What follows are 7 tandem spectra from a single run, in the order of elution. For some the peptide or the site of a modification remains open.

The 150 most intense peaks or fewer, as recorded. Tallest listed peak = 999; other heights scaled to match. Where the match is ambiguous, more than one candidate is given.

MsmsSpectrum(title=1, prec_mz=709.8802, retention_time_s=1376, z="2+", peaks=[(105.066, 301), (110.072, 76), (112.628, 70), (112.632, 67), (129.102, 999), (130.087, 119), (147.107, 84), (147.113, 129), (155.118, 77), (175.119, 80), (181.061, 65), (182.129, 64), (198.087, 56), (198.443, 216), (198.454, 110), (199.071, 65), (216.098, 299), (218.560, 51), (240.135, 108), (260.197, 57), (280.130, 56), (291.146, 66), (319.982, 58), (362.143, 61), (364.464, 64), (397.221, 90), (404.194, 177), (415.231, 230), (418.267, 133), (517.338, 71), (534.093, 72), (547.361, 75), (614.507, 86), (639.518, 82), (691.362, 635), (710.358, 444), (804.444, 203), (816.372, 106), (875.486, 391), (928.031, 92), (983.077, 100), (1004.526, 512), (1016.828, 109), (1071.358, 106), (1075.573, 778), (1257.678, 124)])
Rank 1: SQKAEAIGSEGTIK
Posterior probability: 0.99
Intensity explained: 59%
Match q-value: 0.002
Source protein: Rhodanese domain-containing protein (G4V9X4)
Taxon: Schistosoma mansoni
Marked peaks: 129.102 [y1-H2O], 130.087 [y1-NH3], 147.113 [y1], 198.087 [b2-H2O], 199.071 [b2-NH3], 216.098 [b2], 260.197 [y2], 397.221 [b4-H2O], 415.231 [b4], 418.267 [y4], 691.362 [y7], 804.444 [y8], 875.486 [y9], 1004.526 [y10], 1075.573 [y11]

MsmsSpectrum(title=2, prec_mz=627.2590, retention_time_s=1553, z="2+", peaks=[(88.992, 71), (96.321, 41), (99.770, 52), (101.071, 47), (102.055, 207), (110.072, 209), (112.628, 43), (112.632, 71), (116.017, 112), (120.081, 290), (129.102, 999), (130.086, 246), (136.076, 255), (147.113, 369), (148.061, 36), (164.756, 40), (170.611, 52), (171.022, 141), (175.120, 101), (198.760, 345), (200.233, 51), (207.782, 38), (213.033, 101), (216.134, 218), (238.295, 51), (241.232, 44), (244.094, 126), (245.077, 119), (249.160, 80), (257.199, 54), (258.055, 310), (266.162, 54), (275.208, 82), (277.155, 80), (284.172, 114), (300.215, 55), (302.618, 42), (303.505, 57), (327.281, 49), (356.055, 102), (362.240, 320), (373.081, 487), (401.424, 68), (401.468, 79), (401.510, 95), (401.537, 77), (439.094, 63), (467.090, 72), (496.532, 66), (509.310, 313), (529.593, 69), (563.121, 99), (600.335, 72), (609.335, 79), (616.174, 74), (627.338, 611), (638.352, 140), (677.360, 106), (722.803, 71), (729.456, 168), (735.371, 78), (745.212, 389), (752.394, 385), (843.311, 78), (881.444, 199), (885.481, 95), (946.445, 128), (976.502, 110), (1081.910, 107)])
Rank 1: C(cam)N(-nh3)DENEFSKK
Posterior probability: 0.75
Marked peaks: 102.055 [Imm-E], 120.081 [Imm-F], 129.102 [y1-H2O], 130.086 [y1-NH3], 147.113 [y1], 257.199 [y2-H2O], 258.055 [b2], 275.208 [y2], 356.055 [b3-NH3], 362.240 [y3], 373.081 [b3], 509.310 [y4], 616.174 [b5], 638.352 [y5], 735.371 [y6-NH3], 745.212 [b6], 752.394 [y6], 881.444 [y7]

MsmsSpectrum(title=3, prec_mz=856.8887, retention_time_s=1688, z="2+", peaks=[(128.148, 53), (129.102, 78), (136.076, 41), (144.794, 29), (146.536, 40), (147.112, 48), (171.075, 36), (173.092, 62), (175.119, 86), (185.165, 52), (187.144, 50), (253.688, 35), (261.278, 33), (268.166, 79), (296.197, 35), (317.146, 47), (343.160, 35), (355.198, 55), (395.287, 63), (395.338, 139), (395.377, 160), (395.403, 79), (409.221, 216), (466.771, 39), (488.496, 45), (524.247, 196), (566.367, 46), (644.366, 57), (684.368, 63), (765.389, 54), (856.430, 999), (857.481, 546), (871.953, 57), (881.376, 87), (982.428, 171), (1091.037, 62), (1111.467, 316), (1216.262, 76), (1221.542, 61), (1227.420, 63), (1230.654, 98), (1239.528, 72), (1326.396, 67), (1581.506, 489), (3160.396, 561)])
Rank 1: ATISTQETNQN(deam)DYAR
Posterior probability: 0.70
Not ruled out: ATISTQETN(deam)QNDYAR (confidence 0.20); ATISTQETNQ(deam)NDYAR (confidence 0.10)
The site of the modification is ambiguous.
Source protein: DUF3800 domain-containing protein (G4LX23)
Taxon: Schistosoma mansoni
Marked peaks, taking the likeliest candidate: 136.076 [Imm-Y], 173.092 [b2], 175.119 [y1], 268.166 [b3-H2O], 317.146 [internal STQ], 355.198 [b4-H2O], 409.221 [y3], 524.247 [y4], 881.376 [y7], 982.428 [y8], 1111.467 [y9], 1239.528 [y10]

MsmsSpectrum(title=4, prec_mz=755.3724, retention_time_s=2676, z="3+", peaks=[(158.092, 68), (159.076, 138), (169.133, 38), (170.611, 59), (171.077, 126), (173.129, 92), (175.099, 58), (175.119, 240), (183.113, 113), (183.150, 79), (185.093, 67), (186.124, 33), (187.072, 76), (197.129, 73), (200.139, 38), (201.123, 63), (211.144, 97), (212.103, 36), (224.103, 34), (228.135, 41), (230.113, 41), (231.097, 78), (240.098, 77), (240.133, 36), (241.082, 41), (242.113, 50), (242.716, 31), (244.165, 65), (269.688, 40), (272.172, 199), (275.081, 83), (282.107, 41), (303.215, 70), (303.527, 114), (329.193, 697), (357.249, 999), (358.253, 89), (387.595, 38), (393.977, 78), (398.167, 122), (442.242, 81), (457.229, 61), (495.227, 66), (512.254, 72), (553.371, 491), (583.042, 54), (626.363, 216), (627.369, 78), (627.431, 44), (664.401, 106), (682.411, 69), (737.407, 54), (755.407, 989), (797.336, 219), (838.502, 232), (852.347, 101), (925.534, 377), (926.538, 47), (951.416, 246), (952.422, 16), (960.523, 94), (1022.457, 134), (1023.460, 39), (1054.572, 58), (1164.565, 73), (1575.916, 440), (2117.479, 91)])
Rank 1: GEN(deam)GENHLVASTESGVEPVPLK
Posterior probability: 0.70
Not ruled out: GENGEN(deam)HLVASTESGVEPVPLK (confidence 0.15)
The site of the modification is ambiguous.
Source protein: Uncharacterized protein (A0A3Q0KMI6)
Taxon: Schistosoma mansoni
Marked peaks, taking the likeliest candidate: 159.076 [a2], 187.072 [b2], 357.249 [y3], 358.253 [y3 M+1], 553.371 [y5], 664.401 [y6-H2O], 682.411 [y6], 838.502 [y8], 852.347 [b8], 925.534 [y9], 926.538 [y9 M+1], 951.416 [b9], 952.422 [b9 M+1], 1022.457 [b10], 1023.460 [b10 M+1], 1054.572 [y10]

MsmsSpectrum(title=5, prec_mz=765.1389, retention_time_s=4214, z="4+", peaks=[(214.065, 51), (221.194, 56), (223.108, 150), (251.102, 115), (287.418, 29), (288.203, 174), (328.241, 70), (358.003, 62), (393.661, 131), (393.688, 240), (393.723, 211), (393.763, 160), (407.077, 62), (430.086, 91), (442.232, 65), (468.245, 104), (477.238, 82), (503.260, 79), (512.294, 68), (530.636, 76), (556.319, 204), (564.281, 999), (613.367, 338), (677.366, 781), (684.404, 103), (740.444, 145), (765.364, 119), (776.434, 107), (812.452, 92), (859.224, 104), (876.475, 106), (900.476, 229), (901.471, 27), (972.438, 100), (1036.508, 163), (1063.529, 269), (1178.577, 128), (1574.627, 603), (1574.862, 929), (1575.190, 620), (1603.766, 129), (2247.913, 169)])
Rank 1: GRAGTILAC(cam)YLAYKNNLDADQAIM(ox)ELR isolated at M+1
Posterior probability: 0.80
Marked peaks: 288.203 [y2], 442.232 [b9-NH3^2], 556.319 [b6], 564.281 [y4], 613.367 [y5-CH4SO], 677.366 [y5], 684.404 [y6-CH4SO], 740.444 [b8], 876.475 [y7], 900.476 [b9], 1063.529 [b10]

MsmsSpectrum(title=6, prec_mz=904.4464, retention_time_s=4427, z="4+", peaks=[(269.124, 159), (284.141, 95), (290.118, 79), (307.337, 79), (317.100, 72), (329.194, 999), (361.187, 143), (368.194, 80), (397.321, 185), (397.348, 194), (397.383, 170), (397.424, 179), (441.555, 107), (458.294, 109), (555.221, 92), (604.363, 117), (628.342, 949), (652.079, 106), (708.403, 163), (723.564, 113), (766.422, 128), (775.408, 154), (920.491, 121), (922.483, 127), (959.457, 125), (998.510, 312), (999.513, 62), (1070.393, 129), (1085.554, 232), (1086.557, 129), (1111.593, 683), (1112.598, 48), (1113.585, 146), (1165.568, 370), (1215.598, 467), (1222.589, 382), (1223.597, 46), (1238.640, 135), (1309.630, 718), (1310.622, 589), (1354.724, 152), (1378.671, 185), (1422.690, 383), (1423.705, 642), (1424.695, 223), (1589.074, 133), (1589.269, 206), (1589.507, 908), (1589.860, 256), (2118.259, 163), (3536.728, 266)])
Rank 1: MTGVGGRPELILEAASDPTGPWYEYGFNFKPGR isolated at M+2
Posterior probability: 0.60
Marked peaks: 290.118 [b3], 329.194 [y3], 604.363 [y5], 922.483 [y8], 998.510 [b10], 999.513 [b10 M+1], 1085.554 [y9], 1086.557 [y9 M+1], 1111.593 [b11], 1112.598 [b11 M+1]

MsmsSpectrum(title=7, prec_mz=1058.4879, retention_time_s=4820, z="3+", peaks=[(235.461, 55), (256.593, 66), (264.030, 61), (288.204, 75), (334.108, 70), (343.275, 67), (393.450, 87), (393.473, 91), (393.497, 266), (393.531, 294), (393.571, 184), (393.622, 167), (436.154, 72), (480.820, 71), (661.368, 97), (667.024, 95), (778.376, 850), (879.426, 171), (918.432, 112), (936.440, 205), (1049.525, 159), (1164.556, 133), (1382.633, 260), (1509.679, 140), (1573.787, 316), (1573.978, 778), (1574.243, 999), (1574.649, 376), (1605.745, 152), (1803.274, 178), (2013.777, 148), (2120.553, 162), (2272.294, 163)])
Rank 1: LFTGYSYVM(ox)GGGVDDLVSMDLGTPSSC(cam)LSK isolated at M+1
Posterior probability: 0.60
Marked peaks: 334.108 [internal SMD], 778.376 [y7], 879.426 [y8], 918.432 [y9-H2O], 936.440 [y9], 1049.525 [y10], 1164.556 [y11], 1382.633 [y13]

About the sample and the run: The sample is from Schistosoma mansoni. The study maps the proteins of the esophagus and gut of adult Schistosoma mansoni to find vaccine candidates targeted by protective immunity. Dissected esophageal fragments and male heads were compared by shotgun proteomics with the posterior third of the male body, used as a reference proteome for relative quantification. Sample conditions: material: esophageal fragment; time: adult, 45 days after mouse infection. Proteolysis: trypsin.